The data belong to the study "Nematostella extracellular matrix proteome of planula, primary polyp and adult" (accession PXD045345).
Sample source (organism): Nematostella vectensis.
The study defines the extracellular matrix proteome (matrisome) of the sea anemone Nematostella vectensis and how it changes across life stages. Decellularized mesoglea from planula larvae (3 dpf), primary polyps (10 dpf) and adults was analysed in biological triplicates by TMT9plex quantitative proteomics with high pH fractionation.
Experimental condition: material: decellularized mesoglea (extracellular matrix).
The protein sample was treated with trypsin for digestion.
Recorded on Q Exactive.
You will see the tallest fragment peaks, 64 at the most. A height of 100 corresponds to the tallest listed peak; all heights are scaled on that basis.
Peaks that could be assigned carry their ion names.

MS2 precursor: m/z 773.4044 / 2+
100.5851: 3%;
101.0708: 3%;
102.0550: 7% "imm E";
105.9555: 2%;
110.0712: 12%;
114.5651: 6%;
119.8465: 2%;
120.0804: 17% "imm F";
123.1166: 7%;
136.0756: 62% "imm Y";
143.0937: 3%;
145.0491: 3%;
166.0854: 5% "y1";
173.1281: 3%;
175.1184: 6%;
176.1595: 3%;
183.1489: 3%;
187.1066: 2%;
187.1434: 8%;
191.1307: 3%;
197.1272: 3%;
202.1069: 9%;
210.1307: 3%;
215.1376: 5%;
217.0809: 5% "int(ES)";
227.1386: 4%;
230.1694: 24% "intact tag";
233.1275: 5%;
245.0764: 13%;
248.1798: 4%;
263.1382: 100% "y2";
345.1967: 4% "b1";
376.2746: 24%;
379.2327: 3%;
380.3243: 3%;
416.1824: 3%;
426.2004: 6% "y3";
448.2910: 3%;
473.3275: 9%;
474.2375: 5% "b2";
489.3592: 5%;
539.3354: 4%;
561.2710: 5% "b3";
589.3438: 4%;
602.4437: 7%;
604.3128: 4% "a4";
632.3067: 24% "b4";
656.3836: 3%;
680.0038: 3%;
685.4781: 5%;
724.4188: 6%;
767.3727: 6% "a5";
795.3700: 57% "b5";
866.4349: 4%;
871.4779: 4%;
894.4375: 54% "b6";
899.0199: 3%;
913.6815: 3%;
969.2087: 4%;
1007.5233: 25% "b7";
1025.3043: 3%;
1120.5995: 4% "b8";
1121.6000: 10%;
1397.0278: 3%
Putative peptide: [TMT6plex]-DESAYVILYPF
Conf.: 99%
Modified residues: a TMT 6/10/11-plex tag on the N-terminus
Chemical formula: C72[13C]4H109N12[15N]O21
Precursor error: -1.5 ppm
Share of listed intensity explained: 64%
Bonds covered: 10 of 10
Protein: Dipeptidyl-peptidase IV (NEMVEDRAFT_v1g197301, A7RHS0)
Residues: 635-645
Taxon: Nematostella vectensis
Measured neutral mass: 1544.794 Da
Cleavage: one end was not made by the enzyme
Residues whose order the peaks leave open: none